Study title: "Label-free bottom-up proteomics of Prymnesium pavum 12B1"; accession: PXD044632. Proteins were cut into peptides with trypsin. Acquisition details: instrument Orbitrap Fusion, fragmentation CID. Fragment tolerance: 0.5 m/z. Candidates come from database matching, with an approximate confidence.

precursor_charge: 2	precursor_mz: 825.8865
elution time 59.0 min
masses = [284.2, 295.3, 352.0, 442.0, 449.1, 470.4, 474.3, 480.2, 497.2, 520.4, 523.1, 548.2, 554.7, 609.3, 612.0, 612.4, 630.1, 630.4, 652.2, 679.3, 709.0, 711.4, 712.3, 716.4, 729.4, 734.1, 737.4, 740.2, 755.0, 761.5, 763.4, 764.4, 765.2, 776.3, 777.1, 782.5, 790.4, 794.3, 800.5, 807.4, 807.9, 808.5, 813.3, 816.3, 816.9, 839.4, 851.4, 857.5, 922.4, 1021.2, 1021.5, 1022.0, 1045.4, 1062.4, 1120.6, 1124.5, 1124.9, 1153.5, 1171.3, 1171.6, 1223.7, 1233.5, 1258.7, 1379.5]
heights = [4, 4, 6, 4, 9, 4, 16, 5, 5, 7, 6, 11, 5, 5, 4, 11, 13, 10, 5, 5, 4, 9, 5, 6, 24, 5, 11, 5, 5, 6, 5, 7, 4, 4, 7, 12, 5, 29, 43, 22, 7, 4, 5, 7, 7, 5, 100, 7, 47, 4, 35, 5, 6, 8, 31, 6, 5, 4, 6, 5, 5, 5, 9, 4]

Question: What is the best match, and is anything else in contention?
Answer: SGDASLVVAGGQESMSR (99%)

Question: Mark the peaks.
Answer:
y4 480.2
y5 609.3
b7-H2O 612.4
b7 630.4
b8-H2O 711.4
b8-H2O iso1 712.3
b8 729.4
y6 737.4
y16^2 or b9-H2O 782.5
y7 794.3
b9 800.5
parent-H2O^2 816.9
b10-H2O 839.4
y8 851.4
b10 857.5
y9 922.4
y10 1021.5
y11 1120.6
b13-H2O 1153.5
b13 1171.6
b14 1258.7

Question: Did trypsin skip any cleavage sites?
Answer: There are none.